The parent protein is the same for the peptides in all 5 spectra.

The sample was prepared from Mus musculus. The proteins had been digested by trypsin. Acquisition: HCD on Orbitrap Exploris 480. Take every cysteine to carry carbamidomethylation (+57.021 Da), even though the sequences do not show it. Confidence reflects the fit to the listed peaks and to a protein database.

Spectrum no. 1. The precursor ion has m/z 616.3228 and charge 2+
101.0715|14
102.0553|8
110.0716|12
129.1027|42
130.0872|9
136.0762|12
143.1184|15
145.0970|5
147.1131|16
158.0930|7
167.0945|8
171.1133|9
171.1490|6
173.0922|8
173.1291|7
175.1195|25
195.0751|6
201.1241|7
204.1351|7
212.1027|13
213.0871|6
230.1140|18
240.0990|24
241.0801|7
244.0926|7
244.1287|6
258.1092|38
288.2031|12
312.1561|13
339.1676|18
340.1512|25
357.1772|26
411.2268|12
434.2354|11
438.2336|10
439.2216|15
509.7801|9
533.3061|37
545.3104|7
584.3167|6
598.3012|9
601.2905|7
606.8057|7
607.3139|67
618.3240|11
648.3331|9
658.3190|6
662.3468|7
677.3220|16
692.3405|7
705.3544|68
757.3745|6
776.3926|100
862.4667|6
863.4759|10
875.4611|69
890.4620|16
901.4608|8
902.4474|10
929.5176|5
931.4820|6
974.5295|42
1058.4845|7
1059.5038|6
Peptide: QEVVAGDVGTTR, 0.99
Assigned peaks: 101.0715 a1, 102.0553 imm E, 143.1184 int(VA-CO), 158.0930 y1-NH3, 171.1133 int(VA), 175.1195 y1, 230.1140 a2, 240.0990 b2-H2O, 241.0801 b2-NH3, 244.0926 int(AGD), 258.1092 b2, 339.1676 b3-H2O, 340.1512 b3-NH3, 357.1772 b3, 434.2354 y4, 438.2336 y9^2, 439.2216 b4-NH3, 533.3061 y5, 607.3139 p-H2O^2, 648.3331 y6, 705.3544 y7, 776.3926 y8, 875.4611 y9, 974.5295 y10

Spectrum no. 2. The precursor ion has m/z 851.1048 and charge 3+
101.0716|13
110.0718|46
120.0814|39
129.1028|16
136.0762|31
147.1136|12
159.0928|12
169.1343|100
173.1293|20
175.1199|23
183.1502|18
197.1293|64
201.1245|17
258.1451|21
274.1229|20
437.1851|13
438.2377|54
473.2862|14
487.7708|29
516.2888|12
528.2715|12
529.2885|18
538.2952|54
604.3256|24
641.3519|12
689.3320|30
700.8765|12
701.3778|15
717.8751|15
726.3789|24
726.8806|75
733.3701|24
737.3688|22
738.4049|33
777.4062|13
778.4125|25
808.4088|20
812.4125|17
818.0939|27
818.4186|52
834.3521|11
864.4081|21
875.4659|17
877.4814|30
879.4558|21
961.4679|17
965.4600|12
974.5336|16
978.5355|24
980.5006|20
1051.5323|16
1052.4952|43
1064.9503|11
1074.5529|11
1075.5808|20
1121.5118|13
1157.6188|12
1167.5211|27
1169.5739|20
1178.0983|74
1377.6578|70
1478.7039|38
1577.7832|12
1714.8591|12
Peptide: VPPTESIIHVTPLDSTMEMGQLR, 0.99
Assigned peaks: 101.0716 imm Q, 110.0718 imm H, 169.1343 a2, 173.1293 int(SI-CO), 175.1199 y1, 197.1293 b2, 201.1245 int(SI), 473.2862 y4, 487.7708 b9^2, 528.2715 int(PTESI), 604.3256 y5, 641.3519 int(PTESII), 689.3320 y12^2, 733.3701 y6, 864.4081 y7, 965.4600 y8, 974.5336 b9, 1052.4952 y9, 1167.5211 y10, 1169.5739 y21-NH3^2, 1178.0983 y21^2, 1377.6578 y12, 1478.7039 y13, 1577.7832 y14

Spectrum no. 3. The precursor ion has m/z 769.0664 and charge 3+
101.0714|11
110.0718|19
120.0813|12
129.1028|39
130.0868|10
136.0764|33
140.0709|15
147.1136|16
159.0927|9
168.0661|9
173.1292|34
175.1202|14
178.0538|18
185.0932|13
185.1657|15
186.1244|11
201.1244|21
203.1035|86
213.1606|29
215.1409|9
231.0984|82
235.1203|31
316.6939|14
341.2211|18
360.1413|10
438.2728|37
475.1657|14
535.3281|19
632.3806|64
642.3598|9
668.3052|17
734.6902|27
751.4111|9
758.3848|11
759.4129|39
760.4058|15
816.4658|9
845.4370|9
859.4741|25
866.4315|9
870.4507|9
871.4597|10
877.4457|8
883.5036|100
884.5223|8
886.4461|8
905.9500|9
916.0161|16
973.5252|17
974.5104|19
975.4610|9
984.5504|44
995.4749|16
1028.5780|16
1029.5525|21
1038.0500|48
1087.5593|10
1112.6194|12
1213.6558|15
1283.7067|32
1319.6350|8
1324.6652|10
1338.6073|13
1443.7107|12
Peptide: TEEDLSLPHPSAPEGLPPPPPK, 0.99
Assigned peaks: 110.0718 imm H, 129.1028 y1-H2O, 130.0868 y1-NH3, 147.1136 y1, 173.1292 int(LS-CO), 185.0932 int(PS), 201.1244 int(LS), 203.1035 a2, 231.0984 b2, 235.1203 int(PH), 316.6939 y6^2, 341.2211 y3, 360.1413 b3, 438.2728 y4, 475.1657 b4, 535.3281 y5, 632.3806 y6, 642.3598 y13^2, 759.4129 y15^2, 859.4741 y17^2, 916.0161 y18^2, 973.5252 y19^2, 1028.5780 y10, 1038.0500 y20^2, 1283.7067 y13

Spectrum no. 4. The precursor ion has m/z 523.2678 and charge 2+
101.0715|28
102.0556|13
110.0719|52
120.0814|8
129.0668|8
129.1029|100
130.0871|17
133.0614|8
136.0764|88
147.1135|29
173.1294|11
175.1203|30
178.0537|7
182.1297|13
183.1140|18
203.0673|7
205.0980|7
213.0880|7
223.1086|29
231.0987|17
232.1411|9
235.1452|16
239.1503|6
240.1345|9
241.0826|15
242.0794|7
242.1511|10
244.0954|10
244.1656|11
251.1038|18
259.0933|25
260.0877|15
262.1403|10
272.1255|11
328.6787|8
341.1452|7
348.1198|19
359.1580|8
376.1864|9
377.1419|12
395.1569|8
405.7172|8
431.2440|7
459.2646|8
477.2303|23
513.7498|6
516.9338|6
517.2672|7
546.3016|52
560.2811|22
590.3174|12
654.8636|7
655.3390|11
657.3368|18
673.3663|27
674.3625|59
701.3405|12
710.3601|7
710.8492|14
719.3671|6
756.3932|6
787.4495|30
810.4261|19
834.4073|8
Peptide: EEIQSNAVR, 0.99
Assigned peaks: 101.0715 imm Q, 102.0556 a1, 175.1203 y1, 231.0987 a2, 241.0826 b2-H2O, 259.0933 b2, 328.6787 y6-H2O^2, 459.2646 y4, 546.3016 y5, 657.3368 y6-NH3, 674.3625 y6, 787.4495 y7

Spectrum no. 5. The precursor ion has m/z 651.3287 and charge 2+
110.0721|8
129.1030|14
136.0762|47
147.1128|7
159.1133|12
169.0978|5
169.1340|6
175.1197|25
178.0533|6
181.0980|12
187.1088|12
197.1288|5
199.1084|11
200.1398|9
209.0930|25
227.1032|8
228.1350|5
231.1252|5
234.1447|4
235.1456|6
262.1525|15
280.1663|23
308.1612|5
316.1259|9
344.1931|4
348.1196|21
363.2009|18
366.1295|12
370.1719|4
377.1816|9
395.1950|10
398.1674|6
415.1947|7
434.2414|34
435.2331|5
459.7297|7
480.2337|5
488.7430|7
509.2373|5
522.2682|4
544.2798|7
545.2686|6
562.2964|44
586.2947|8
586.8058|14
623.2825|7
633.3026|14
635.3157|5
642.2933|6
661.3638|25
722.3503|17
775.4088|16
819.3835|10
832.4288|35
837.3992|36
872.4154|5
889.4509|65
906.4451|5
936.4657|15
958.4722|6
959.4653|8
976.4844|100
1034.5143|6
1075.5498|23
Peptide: EPVSGGNVQATSR, 0.99
Assigned peaks: 159.1133 int(VS-CO), 169.0978 int(VS-H2O), 169.1340 int(PV-CO), 175.1197 y1, 187.1088 int(VS), 197.1288 int(PV), 199.1084 a2, 200.1398 int(VQ-CO), 209.0930 b2-H2O, 227.1032 b2, 228.1350 int(VQ), 262.1525 y2, 308.1612 b3-H2O, 316.1259 int(SGGN), 363.2009 y3, 395.1950 b4-H2O, 434.2414 y4, 480.2337 y10-NH3^2, 488.7430 y10^2, 509.2373 b6-H2O, 544.2798 y5-H2O, 545.2686 y5-NH3, 562.2964 y5, 586.8058 y12^2, 623.2825 b7-H2O, 661.3638 y6, 722.3503 b8-H2O, 775.4088 y7, 832.4288 y8, 889.4509 y9, 958.4722 y10-H2O, 959.4653 y10-NH3, 976.4844 y10, 1075.5498 y11

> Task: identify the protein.
Xin actin-binding repeat-containing protein 1 (Xirp1, O70373).

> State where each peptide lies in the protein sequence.
TEEDLSLPHPSAPEGLPPPPPK (18-39), EPVSGGNVQATSR (116-128), EEIQSNAVR (259-267), QEVVAGDVGTTR (544-555), VPPTESIIHVTPLDSTMEMGQLR (968-990).

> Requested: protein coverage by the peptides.
79 of the 1129 residues, or 7%.